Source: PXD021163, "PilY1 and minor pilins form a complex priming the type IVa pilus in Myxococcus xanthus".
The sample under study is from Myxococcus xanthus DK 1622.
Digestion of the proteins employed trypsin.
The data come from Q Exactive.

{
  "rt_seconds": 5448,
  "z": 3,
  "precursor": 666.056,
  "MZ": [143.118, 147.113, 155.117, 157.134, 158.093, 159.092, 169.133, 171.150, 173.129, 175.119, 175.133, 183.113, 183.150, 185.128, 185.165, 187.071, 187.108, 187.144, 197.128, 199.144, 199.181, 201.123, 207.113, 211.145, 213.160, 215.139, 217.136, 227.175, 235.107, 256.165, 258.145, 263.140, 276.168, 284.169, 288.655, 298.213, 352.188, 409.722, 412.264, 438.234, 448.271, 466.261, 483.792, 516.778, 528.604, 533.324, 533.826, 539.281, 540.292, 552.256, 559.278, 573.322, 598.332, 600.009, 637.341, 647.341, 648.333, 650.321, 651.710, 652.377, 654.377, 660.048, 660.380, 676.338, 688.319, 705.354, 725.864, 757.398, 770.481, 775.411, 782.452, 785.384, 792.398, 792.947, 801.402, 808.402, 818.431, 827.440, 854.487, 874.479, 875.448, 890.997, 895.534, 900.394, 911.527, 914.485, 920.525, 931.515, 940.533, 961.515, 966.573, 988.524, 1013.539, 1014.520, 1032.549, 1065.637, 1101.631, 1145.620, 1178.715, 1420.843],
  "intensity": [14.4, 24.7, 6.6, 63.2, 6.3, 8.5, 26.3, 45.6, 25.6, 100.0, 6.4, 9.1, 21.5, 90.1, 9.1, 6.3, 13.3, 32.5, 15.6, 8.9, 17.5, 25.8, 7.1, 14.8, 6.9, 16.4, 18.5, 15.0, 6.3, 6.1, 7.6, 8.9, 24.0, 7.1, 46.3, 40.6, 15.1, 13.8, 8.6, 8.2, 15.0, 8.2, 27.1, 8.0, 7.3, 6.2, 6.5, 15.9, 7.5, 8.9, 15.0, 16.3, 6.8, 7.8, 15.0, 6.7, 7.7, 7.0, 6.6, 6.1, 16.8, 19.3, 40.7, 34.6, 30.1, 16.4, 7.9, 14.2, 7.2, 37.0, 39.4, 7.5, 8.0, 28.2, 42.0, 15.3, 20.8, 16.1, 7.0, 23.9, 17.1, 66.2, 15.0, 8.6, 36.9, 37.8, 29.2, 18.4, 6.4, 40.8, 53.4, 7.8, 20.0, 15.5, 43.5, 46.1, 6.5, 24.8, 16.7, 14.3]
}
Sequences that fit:
1. VVGRGELALAVIIENMRR (99%)
Theoretical neutral mass: 1995.1411 Da; Explained intensity: 56%; Bonds covered: 12 of 17; Protein: Large ribosomal subunit assembly factor BipA (typA, Q1D6Z7); Residues the ladder does not order: G5-E6, L7-A8, N15-R17
Peak labels:
y1 175.119
y4++ 288.655
y5 705.354
y6 818.431
y6++ 409.722
y7 931.515
y7++ 466.261
y9 1101.631
y14++ 792.947
y16+++ 600.009
b2 199.144
b3 256.165
b4 412.264
b6 598.332
b8 782.452
b9 895.534
b9++ 448.271
b10 966.573
b10++ 483.792
b11 1065.637
b11++ 533.324
b12 1178.715
b14 1420.843
b17++ 911.527
y1-NH3 158.093
y4-NH3 559.278
y5-NH3 688.319
y6-NH3 801.402
y7-NH3 914.485
y16-NH3++ 890.997
y17-NH3++ 940.533
a2 171.150
parent-H2O+++ 660.048
parent-NH3+++ 660.380
int. LA-CO 157.134
int. LA 185.128
int. VI-CO 185.165
int. GE 187.071
int. II-CO 199.181
int. VI 213.160
int. II 227.175
int. LAL 298.213
b11++ 13C 533.826